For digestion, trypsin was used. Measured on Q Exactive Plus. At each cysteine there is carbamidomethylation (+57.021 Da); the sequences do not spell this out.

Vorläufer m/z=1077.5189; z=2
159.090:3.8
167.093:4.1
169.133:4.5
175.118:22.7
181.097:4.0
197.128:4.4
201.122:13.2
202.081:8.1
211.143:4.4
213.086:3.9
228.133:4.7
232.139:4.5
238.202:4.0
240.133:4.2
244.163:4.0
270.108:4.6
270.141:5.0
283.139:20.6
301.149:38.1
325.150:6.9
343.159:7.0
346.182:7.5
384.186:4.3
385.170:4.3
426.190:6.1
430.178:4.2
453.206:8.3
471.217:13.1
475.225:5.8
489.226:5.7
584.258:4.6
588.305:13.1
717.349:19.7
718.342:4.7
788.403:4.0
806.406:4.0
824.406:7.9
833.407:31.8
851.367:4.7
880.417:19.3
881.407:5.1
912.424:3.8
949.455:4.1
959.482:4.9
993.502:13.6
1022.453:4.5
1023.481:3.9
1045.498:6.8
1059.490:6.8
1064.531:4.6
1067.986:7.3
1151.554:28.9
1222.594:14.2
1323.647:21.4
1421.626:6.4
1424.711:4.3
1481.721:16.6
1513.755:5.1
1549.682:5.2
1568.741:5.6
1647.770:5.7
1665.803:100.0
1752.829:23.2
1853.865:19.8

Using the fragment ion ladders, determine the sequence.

Neutral mass 2153.023 Da (precursor m/z 1077.5189, 2+).

y series | from C-terminus | start H2O + H+ (19.018):
y1 175.118: +156.100 = R
y2 232.139: +57.021 = G
y3 346.182: +114.043 = N
y4 475.225: +129.043 = E
y5 588.305: +113.080 = L/I
y6 717.349: +129.044 = E
y7 880.417: +163.068 = Y
y8 993.502: +113.085 = L/I
y9 1064.531: +71.029 = A
y10 1151.554: +87.023 = S
y11 1222.594: +71.040 = A
y12 1323.647: +101.053 = T
y13 1424.711: +101.064 = T
y14 1481.721: +57.010 = G
y15 1568.741: +87.020 = S
y16 1665.803: +97.062 = P
y17 1752.829: +87.026 = S
y18 1853.865: +101.036 = T
Last y ion to whole peptide (MH+): 300.17 = residues left unassigned

Reading the b ions from the N-terminus, with a proton (1.007) as the start:
b2 202.081: +201.074 = perhaps N + S (order unknown)
b3 301.149: +99.068 = V
b5 489.226: +188.077 = perhaps G + M, or S + T (order unknown)

From these steps alone: [201.074]VTSPSGTTASALYELENGR. Any L could be I.

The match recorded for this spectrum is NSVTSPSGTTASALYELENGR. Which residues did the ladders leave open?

The gap of 201.074 is NS, calculated 201.075.
Total: 2153.024 Da calculated, 2153.023 Da from the precursor.

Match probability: 99%
Peaks accounted for: 175.118 is y1, 201.122 is internal VT, 202.081 is b2, 232.139 is y2, 283.139 is b3-H2O, 301.149 is b3, 343.159 is internal PSGT, 346.182 is y3, 384.186 is b4-H2O, 385.170 is b4-NH3, 471.217 is b5-H2O, 475.225 is y4, 489.226 is b5, 588.305 is y5, 717.349 is y6, 824.406 is y16-H2O++, 833.407 is y16++, 880.417 is y7, 993.502 is y8, 1064.531 is y9, 1151.554 is y10, 1222.594 is y11, 1323.647 is y12, 1424.711 is y13, 1481.721 is y14, 1549.682 is b16-NH3, 1568.741 is y15, 1647.770 is y16-H2O, 1665.803 is y16, 1752.829 is y17, 1853.865 is y18